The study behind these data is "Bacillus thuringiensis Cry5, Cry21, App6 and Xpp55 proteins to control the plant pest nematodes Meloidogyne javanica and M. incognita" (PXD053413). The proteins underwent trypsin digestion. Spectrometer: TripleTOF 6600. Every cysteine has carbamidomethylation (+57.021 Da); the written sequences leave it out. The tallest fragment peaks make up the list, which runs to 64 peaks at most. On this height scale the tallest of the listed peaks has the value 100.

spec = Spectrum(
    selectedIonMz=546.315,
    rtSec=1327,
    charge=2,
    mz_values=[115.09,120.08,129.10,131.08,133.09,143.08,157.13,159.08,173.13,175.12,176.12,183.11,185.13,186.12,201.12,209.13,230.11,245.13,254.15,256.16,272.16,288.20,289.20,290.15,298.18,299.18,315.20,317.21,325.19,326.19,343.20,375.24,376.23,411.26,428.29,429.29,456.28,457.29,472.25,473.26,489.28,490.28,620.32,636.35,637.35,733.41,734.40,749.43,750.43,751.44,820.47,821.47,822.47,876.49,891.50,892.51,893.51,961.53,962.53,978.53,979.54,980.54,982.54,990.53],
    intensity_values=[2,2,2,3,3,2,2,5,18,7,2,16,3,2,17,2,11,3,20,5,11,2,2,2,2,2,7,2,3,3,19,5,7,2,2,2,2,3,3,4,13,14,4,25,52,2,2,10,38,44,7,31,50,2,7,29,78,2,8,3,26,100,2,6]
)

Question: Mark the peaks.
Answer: y1 +R = 175.12, y2 +L = 288.20, y3 +S = 375.24, y4 +N = 489.28, y5 +F = 636.35, y6 +L = 749.43, y7 +A = 820.47, y8 +A = 891.50, y9 +S = 978.53, b2 +IS = 201.12, b3 +A = 272.16, b4 +A = 343.20, b5 +L = 456.28, y4-NH3 = 472.25, b2-H2O = 183.11, b3-H2O = 254.15, b4-H2O = 325.19, a2 = 173.13, a4 = 315.20, a5 = 428.29, int(SAA) = 230.11, F immonium = 120.08

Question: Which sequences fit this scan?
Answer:
#1 ISAALFNSLR | 0.99

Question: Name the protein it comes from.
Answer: Spore appendage protein (BT246_26420, A0A9W3SCH2), residues 106 to 115 (not unique: other genes encoding it, 3).

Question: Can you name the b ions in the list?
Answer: b2, b3, b4 and b5.